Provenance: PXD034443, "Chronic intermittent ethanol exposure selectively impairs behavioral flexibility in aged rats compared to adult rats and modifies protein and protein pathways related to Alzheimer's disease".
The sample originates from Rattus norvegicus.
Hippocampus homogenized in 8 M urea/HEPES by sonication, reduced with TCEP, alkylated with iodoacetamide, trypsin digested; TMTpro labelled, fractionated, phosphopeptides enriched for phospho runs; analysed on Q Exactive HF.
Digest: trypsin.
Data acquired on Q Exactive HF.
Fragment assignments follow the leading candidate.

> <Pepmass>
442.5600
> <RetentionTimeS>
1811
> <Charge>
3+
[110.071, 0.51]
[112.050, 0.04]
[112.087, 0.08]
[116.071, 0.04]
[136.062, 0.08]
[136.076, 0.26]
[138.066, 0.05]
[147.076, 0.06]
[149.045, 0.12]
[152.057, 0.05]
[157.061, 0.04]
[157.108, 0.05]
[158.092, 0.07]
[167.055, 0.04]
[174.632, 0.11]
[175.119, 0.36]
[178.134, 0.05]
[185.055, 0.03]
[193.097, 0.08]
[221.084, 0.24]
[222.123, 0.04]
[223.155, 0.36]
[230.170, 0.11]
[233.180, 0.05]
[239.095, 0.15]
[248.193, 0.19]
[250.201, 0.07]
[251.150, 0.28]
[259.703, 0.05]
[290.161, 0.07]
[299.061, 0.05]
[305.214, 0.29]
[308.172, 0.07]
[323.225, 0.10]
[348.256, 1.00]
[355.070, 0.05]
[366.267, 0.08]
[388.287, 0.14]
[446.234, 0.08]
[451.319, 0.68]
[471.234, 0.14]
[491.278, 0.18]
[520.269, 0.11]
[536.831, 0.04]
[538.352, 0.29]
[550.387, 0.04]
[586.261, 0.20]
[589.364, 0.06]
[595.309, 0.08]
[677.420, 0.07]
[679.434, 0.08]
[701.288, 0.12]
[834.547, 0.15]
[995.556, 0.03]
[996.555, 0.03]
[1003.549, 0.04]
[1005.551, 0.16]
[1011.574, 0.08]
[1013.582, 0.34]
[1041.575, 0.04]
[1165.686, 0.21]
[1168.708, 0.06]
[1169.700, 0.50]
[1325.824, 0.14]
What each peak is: y(1) 451.319; imm H 110.071; a(2) 223.155; y(2) 538.352; intact tag 305.214; b(2) 251.150; imm Y 136.076; b(5) 586.261; b(4) 471.234; b(6) 701.288; b(3)-18 290.161; b(3) 308.172
Candidates:
1) HIGYDDSSK(tmtpro) (prob. 0.99)
Modifications: a TMTpro tag on K9
Theoretical neutral mass: 1324.6584 Da
Matched intensity: 34%
Bonds covered: 7 of 8
Measured neutral mass: 1324.658 Da